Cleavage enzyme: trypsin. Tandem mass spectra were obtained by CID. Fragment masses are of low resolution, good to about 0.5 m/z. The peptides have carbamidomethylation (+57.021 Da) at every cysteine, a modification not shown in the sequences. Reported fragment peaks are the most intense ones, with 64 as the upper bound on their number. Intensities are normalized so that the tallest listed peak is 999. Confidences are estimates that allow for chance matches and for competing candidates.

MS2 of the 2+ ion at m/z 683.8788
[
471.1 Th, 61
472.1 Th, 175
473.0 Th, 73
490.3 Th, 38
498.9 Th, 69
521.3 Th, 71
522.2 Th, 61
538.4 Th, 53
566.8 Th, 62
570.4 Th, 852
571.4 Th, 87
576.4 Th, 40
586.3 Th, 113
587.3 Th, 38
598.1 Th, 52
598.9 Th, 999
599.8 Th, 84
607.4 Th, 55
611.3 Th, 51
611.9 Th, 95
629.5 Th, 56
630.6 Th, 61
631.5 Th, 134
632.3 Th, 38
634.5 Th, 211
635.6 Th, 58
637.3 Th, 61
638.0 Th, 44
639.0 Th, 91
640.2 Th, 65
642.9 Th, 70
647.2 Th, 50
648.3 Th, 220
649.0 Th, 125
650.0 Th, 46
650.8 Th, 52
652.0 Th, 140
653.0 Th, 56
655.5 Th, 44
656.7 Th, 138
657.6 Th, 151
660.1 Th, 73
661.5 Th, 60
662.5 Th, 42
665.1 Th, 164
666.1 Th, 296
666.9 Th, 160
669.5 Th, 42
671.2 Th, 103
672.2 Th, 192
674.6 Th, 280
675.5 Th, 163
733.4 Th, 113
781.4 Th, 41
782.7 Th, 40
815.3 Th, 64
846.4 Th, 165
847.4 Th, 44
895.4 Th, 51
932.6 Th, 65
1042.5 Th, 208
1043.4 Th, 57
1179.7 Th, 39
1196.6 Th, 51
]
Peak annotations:
mz,ion
521.3,b6
570.4,y10++
586.3,y5
587.3,y5 M+1
598.9,y11++
634.5,y12++ or b7
733.4,y6
781.4,b8
846.4,y7
847.4,y7 M+1
895.4,b9
1042.5,y9
1043.4,y9 M+1
1196.6,y11
Top candidate: VAGPPVIM(+15.99)NPISR, probability 99%
Explained intensity: 40%
Backbone bonds with an ion: 7 of 12
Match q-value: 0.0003